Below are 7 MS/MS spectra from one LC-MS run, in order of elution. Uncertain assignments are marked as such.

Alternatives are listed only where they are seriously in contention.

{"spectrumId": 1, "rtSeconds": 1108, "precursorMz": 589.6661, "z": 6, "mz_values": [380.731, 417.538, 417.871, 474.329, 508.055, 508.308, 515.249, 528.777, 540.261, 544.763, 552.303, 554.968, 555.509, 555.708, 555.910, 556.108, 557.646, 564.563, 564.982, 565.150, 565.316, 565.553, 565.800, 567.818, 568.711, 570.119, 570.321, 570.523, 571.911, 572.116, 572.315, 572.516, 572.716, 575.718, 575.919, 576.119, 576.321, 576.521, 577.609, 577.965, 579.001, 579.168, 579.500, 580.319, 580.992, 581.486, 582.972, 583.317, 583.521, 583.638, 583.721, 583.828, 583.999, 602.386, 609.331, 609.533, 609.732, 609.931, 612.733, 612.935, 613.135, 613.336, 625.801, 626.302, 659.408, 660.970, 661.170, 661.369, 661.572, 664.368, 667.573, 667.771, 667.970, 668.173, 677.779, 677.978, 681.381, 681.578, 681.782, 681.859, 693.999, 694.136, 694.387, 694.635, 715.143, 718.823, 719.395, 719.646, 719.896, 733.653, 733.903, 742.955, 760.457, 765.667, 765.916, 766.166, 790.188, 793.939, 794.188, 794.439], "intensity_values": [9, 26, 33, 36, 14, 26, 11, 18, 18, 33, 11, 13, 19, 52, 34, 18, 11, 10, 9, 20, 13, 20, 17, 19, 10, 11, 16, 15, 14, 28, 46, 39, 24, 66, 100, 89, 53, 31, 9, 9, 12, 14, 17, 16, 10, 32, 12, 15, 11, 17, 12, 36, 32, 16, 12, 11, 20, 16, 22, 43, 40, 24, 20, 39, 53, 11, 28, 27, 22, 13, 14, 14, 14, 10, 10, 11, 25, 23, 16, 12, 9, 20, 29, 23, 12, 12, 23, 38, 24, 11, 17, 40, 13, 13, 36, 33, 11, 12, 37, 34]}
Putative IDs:
#1 AKKGKVVVEGVNQGQKHLKPKM(ox)ENETGQIKTL - 60%
#2 something else - 40%
Labelled peaks:
474.329	y4
602.386	y5
659.408	y6
760.457	y7
380.731	y7^2
579.001	precursor-CH4SO^6
579.168	precursor-CH4SO^6+i

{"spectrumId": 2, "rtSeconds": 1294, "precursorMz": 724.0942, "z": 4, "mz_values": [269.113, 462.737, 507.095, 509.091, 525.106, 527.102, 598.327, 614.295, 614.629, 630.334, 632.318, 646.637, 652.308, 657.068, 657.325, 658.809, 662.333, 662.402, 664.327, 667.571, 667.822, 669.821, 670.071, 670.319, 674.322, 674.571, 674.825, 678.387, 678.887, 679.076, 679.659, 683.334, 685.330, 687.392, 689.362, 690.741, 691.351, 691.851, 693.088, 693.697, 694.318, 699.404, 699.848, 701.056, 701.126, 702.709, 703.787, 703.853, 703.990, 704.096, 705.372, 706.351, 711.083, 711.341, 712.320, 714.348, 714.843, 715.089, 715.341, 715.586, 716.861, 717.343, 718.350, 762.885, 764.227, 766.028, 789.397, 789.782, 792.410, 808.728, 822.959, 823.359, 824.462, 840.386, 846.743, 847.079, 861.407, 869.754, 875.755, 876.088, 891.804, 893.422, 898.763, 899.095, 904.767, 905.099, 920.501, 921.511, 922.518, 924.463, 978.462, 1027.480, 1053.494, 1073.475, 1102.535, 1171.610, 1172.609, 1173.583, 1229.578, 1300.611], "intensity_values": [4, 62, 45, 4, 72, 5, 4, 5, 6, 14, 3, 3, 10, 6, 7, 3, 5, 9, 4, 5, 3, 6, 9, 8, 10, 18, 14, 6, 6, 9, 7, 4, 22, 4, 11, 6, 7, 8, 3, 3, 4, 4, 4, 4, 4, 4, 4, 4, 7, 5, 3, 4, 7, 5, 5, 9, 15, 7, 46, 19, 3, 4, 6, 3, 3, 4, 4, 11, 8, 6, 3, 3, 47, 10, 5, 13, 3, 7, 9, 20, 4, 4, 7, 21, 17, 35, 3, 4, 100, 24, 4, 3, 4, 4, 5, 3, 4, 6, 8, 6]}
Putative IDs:
#1 FRGRM(ox)STKEVDEQM(ox)LNVQNKNSSY - 90%
Precursor mass error: -0.6 ppm
Intensity explained: 19%
Cleavages seen: 11 of 23
Protein: Tubulin beta-1/beta-2 chain (TUBB1, P04690)
Residues: 317-340
Labelled peaks:
269.113	y2
712.320	y6
840.386	y7
1053.494	y9
664.327	b5
662.333	b11^2
614.295	b15^3
652.308	b16^3
1027.480	b17^2
685.330	b17^3
766.028	b19^3
808.728	b20^3
846.743	b21^3
875.755	b22^3
904.767	b23^3
694.318	y6-H2O
823.359	y7-NH3
614.629	b15^3+i
847.079	b21^3+i
876.088	b22^3+i
905.099	b23^3+i

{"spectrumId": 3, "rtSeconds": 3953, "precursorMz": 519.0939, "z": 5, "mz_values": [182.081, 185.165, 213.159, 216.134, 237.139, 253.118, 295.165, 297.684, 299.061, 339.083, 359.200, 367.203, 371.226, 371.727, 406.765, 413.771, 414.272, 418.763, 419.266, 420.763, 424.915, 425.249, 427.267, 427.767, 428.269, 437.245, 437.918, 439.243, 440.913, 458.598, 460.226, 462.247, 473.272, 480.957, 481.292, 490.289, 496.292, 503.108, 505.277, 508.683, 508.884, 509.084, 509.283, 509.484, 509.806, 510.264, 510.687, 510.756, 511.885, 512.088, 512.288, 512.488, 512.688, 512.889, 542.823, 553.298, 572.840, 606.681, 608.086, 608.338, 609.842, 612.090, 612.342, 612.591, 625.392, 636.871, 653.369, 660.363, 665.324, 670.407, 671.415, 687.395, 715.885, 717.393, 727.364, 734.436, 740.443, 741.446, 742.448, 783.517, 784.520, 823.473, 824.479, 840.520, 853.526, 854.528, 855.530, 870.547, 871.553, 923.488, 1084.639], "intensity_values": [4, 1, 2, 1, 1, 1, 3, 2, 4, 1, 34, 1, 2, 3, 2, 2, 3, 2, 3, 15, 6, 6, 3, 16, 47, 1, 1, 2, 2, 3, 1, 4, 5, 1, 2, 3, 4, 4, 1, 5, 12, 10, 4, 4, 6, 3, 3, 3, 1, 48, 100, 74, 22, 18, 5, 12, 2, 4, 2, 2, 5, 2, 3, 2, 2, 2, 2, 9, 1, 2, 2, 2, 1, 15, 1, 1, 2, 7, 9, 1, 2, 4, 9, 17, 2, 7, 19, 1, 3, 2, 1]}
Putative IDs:
#1 KIVKDFTAQIQTLDIPGEVKKGY - 90%
Precursor mass error: -1.5 ppm
Intensity explained: 9%
Cleavages seen: 7 of 22
Labelled peaks:
182.081	y1
297.684	y5^2
439.243	y8^2
553.298	y10^2
609.842	y11^2
660.363	y12^2
572.840	b10^2
636.871	b11^2
424.915	b11^3
687.395	b12^2
458.598	b12^3
496.292	b13^3
715.885	y13-NH3^2
425.249	b11^3+i

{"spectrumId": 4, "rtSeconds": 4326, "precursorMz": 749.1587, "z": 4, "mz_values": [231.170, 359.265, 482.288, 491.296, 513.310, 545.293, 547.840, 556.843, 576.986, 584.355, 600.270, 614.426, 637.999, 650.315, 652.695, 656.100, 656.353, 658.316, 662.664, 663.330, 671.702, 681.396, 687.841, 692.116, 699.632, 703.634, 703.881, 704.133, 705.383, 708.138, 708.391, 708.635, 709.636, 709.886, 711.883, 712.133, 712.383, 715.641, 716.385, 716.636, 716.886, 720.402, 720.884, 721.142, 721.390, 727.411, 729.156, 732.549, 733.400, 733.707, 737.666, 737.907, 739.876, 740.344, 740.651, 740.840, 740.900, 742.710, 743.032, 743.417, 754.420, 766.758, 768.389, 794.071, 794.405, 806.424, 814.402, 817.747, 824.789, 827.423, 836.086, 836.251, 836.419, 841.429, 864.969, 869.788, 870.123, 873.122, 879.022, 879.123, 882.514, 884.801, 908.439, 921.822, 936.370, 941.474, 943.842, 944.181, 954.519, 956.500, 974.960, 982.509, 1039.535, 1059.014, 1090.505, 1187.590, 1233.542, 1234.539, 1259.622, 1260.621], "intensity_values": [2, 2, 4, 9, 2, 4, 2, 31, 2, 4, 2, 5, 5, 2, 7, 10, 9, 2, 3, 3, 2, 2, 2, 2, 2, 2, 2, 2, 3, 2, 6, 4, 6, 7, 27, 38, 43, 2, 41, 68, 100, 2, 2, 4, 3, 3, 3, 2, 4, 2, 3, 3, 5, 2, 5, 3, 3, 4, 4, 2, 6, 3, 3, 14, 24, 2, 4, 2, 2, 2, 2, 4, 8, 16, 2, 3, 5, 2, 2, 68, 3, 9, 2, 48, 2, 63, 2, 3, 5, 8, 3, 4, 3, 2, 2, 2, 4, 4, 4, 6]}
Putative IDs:
#1 ARQVETENINRGIEGVDARGVDAALKVL - 90%
Precursor mass error: +0.1 ppm
Intensity explained: 32%
Cleavages seen: 7 of 27
Protein: Coiled-coil domain-containing protein (CHLRE_14g629500v5, A0A2K3CYL1)
Residues: 129-156
Labelled peaks:
231.170	y2
359.265	y3
614.426	y6
556.843	y11^2
727.411	y21^3
814.402	b7
941.474	b17^2
794.071	b22^3
817.747	b23^3
841.429	b24^3
879.123	b25^3
921.822	b26^3
547.840	y11-H2O^2
794.405	b22^3+i

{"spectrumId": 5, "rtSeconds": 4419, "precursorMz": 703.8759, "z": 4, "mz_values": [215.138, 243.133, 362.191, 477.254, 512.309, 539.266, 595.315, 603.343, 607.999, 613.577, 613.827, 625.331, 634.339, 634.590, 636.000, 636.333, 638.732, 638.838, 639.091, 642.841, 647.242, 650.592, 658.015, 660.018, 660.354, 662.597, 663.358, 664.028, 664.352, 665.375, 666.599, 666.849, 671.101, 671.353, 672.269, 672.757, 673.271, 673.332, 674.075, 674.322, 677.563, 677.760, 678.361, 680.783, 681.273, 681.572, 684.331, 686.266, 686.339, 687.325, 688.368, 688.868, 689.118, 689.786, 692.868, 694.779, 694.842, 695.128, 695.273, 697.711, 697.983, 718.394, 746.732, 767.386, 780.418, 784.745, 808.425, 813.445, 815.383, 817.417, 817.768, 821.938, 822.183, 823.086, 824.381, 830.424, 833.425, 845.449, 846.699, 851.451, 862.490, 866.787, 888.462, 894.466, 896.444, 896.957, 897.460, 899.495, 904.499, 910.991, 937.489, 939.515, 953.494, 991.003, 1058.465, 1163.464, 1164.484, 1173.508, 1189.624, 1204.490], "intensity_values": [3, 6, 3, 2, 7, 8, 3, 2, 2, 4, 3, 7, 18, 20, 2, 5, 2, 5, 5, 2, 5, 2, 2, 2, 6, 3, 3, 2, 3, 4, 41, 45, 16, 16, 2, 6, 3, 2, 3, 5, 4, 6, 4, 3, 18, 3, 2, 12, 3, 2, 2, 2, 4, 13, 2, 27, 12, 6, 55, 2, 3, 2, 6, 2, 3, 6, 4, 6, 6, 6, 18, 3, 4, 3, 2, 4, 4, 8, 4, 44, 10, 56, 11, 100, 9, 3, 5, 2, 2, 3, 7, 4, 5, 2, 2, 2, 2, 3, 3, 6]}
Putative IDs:
#1 TLC(cam)VADSDKADKLKQSLPPGLNVTEL - 75%
#2 something else - 25%
Labelled peaks:
362.191	y3
939.515	y9
718.394	y20^3
780.418	y22^3
813.445	y23^3
866.787	y24^3
215.138	b2
937.489	b17^2
625.331	b17^3
746.732	b21^3
784.745	b22^3
817.768	b23^3
851.451	b24^3
894.466	b25^3
243.133	y2-H2O

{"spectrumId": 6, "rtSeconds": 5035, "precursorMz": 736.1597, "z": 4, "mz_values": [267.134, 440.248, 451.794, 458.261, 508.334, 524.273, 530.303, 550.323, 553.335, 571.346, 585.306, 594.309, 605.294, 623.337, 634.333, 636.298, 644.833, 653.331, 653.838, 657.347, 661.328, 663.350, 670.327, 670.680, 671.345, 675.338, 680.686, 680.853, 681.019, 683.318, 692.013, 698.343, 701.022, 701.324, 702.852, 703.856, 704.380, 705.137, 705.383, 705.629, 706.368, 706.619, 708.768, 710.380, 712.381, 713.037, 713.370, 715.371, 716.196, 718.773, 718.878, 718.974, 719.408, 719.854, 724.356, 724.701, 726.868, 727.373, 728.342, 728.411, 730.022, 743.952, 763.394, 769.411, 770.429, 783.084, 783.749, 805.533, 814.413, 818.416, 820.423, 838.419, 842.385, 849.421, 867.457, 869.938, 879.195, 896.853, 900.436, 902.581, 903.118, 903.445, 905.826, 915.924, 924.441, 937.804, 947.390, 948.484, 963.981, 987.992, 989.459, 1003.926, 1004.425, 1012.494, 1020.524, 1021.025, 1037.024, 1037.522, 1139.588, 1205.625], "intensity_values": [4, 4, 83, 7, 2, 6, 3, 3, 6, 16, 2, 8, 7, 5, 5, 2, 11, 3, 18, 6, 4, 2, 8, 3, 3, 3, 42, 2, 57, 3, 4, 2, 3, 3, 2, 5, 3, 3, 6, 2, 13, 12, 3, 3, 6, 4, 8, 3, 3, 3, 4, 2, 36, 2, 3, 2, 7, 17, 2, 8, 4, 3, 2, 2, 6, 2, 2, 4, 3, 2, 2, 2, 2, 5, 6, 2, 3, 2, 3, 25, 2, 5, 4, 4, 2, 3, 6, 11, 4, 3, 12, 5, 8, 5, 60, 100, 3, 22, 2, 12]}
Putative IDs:
#1 GSHPPPRRGSVPLWTDDAIPPLPRLPL - 60%
#2 something else - 40%
Labelled peaks:
805.533	y7
902.581	y8
451.794	y8^2
508.334	y9^2
963.981	b18^2
1020.524	b19^2
680.686	b19^3
713.037	b20^3
783.084	b22^3
681.019	b19^3+i
713.370	b20^3+i
1021.025	b19^2+i

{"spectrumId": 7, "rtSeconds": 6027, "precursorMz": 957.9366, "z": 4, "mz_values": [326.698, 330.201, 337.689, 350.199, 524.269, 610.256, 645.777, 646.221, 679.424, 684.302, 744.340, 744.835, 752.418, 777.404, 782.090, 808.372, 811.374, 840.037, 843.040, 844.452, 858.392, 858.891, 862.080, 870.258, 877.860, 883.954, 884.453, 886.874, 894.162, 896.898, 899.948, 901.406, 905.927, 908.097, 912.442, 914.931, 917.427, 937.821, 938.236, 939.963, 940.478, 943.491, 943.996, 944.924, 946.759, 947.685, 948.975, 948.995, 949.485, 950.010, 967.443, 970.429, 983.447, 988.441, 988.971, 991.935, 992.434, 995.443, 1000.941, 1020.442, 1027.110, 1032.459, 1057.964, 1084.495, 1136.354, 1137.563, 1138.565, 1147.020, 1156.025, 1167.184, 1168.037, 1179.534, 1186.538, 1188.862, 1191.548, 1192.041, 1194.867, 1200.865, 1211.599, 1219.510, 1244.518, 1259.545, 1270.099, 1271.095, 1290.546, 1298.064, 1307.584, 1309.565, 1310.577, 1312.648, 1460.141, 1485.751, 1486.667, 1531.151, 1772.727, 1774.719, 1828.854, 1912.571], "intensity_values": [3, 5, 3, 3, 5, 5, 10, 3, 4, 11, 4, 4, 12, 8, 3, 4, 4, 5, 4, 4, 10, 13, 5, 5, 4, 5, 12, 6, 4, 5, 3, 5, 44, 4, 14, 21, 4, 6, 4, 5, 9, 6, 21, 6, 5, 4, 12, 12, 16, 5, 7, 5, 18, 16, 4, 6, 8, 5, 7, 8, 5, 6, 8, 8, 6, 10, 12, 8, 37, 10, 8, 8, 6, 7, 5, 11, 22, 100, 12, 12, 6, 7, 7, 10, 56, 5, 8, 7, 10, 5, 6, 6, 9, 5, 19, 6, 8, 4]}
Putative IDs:
#1 QAQDLMDSVC(cam)AAPVGATLPEC(cam)AAC(cam)TPTTC(cam)PDPLTPL - 90%
Precursor mass error: -0.3 ppm
Intensity explained: 16%
Cleavages seen: 10 of 35
Protein: Putative copper assimilation accessory protein (CTR3, A8IAT7)
Residues: 582-617
Labelled peaks:
330.201	y3
752.418	y7
912.442	y8
1211.599	y11
1312.648	y12
988.441	b9
1219.510	b11
1290.546	b12
1486.667	b14
1828.854	b18
970.429	b9-H2O

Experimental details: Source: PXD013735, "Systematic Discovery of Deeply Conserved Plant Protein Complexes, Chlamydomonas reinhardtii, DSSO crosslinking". Sample source (organism): Chlamydomonas reinhardtii. Co-fractionation and crosslinking mass spectrometry to discover conserved protein complexes in Chlamydomonas reinhardtii. A native cell extract was separated by size exclusion chromatography. Each fraction was crosslinked with DSSO and digested with trypsin or chymotrypsin, and each digest was run twice. Recorded for this sample: run type: fraction series; strain: UTEX 90; material: whole-cell native extract; treatment: DSSO crosslinking (0.5 mM, 1 hour); extract: size exclusion chromatography fraction of native extract; fraction: SEC fraction 15. Digestion enzyme: chymotrypsin. The measurements used Orbitrap Fusion Lumos as the mass spectrometer and CID for fragmentation.